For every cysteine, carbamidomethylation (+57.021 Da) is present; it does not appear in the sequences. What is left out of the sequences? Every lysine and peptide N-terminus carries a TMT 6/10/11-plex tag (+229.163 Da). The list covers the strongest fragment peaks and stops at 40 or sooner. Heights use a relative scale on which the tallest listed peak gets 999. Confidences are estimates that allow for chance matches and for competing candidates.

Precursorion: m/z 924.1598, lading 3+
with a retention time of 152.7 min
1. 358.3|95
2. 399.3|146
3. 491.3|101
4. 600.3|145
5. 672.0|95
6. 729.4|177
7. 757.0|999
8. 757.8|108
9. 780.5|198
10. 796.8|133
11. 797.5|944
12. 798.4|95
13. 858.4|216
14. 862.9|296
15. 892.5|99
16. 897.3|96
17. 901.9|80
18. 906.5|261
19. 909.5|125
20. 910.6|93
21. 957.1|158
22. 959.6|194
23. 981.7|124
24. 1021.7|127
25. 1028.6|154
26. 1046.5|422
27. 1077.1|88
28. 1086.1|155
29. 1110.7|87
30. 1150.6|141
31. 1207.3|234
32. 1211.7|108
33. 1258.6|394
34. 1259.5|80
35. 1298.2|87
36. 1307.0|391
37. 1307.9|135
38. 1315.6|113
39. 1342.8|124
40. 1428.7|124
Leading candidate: QLEEETSPDGIMTEALPPARK
Reliability: 0.99
Next best: nothing close
Molecular formula: C114[13C]8H202N28[15N]2O40S
Error: -1.8 ppm
Intensity explained: 84%
Cleavages seen: 15 of 20
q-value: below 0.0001
Protein's organism: Rattus norvegicus
Observed mass: 2769.458 Da
Ion assignments: 358.3 (b1); 399.3 (y5++); 491.3 (y7++); 600.3 (b3); 672.0 (y10++); 729.4 (b4); 757.0 (y12++); 780.5 (b12++ or y5-NH3); 797.5 (y5); 798.4 (y5 M+1); 858.4 (b5); 862.9 (y14++); 906.5 (y15++); 910.6 (y6); 957.1 (y16++); 959.6 (b6); 981.7 (y7); 1021.7 (y17++); 1028.6 (b7-H2O); 1046.5 (b7); 1077.1 (y18-H2O++); 1086.1 (y18++); 1110.7 (y8); 1150.6 (y19++); 1207.3 (y20++); 1211.7 (y9); 1258.6 (b9); 1259.5 (b9 M+1); 1315.6 (b10); 1342.8 (y10); 1428.7 (b11)

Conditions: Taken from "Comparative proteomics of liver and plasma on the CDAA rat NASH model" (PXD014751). Sample origin: Rattus norvegicus. The sample: strain: Han Wistar (RjHan:WI); time: 12 weeks on diet; diet: CDAA and CSAA animals mixed in one TMT plex. Protein digestion was performed with trypsin. Acquisition details: instrument Orbitrap Fusion Lumos, fragmentation CID. Fragment masses are of low resolution, good to about 0.5 m/z.